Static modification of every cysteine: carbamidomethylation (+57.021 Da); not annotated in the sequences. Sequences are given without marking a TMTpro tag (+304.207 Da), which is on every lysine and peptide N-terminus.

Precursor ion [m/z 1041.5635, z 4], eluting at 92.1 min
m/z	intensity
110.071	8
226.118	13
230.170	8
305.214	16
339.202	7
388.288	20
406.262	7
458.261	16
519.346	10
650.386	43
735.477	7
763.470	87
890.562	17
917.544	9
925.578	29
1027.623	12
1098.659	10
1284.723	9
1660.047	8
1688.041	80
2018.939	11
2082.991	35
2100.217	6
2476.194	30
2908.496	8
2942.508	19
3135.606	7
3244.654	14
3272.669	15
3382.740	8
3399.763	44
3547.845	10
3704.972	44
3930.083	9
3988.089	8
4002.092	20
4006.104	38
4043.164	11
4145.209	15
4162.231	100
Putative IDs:
  TLMIPGPQLKPWEEYEETQGEAHKPQLT - 90%
Theoretical neutral mass: 4162.2231 Da; Intensity explained: 51%; Cleavages seen: 13 of 27; Protein: Large ribosomal subunit protein mL45 (Mrpl45, A0A8I5ZTB9); Location: 281-308; Neutral mass: 4162.225 Da; Residues the ladder does not order: P5-G6, P7-L9, P11-E13, E14-Q19, G20-E21, P25-T28
Explained peaks: 110.071 -> immonium H, 226.118 -> int PQ, 305.214 -> cleaved tag, 339.202 -> int PQL, 406.262 -> b1, 458.261 -> y4, 519.346 -> b2, 650.386 -> b3, 735.477 -> a4, 763.470 -> b4, 890.562 -> y5, 917.544 -> b6, 925.578 -> int PGPQLK, 1027.623 -> y6, 1098.659 -> y7, 1284.723 -> y9, 1660.047 -> a10, 1688.041 -> b10, 2100.217 -> b13, 2476.194 -> y18, 2908.496 -> y19, 3382.740 -> y24-H2O

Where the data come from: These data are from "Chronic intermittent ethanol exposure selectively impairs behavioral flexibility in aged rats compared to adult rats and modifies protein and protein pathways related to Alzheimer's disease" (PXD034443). The sample was prepared from Rattus norvegicus. Conditions of this sample: material: hippocampus; time: young adult (8 weeks old at start); tmt mix: ethanol gavage and water gavage rats; fraction: 8. Proteins were subjected to digestion with trypsin. Mass spectrometer: Q Exactive HF.